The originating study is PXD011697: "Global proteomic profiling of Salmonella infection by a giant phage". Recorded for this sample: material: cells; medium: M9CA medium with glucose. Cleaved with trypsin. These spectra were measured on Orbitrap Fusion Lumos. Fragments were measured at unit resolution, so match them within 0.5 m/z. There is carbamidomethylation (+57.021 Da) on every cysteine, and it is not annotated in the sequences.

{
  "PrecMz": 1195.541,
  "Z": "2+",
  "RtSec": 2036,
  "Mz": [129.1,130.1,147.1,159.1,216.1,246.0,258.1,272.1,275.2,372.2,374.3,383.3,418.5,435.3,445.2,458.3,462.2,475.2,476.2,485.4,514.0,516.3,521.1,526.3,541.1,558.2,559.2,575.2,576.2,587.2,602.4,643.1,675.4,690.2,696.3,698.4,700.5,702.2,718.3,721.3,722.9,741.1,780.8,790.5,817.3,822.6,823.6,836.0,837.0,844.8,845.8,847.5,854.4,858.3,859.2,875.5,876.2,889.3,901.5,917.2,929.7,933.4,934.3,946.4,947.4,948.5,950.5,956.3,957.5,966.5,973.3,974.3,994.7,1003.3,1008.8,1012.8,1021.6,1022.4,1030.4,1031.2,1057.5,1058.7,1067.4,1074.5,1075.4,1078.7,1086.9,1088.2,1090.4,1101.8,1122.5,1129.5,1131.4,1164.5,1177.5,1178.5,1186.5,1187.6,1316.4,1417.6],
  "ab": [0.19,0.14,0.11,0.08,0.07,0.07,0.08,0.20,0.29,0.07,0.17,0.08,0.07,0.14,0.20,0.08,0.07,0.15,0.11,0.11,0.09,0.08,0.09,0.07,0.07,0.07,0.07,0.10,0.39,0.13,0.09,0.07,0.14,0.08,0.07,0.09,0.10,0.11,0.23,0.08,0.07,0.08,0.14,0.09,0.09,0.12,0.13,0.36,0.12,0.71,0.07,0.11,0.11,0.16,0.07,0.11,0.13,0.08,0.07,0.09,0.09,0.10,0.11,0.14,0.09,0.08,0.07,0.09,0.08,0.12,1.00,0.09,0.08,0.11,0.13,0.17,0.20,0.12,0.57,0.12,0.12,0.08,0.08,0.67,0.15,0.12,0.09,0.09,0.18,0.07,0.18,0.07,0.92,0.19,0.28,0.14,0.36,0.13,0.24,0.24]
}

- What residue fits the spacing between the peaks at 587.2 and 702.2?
  gap=115.0; residue=aspartate (D); residue mass=115.0

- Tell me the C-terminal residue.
  K = lysine.

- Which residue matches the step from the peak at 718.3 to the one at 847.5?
  The spacing of 129.2 matches glutamate (E), whose residue mass is 129.0.

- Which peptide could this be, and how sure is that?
  TNDQQDRDGNGDRAESWAVGAK
Posterior probability: 99%

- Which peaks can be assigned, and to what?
  y1 (147.1) | y3 (275.2) | y4 (374.3) | y5 (445.2) | y7 (718.3) | y8 (847.5) | y10 (1074.5) | y14 (1417.6) | y16++ (844.8) | y18++ (966.5) | b2 (216.1) | b5 (587.2) | b6 (702.2) | b7 (858.3) | b8 (973.3) | b12 (1316.4) | y3-NH3 (258.1) | y9-NH3 (901.5) | y16-H2O++ (836.0) | b8-NH3 (956.3) | b9 or y19++ (1030.4) | p-H2O++ (1186.5) | imm W (159.1) | b7 M+1 (859.2) | b8 M+1 (974.3) | y10 M+1 (1075.4)

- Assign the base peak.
  The m/z 973.3 peak is b8, meaning the first 8 residues (TNDQQDRD), charge 1+.

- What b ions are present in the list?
  b2, b5, b6, b7, b8 and b12.

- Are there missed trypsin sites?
  2, located after R7 and R13.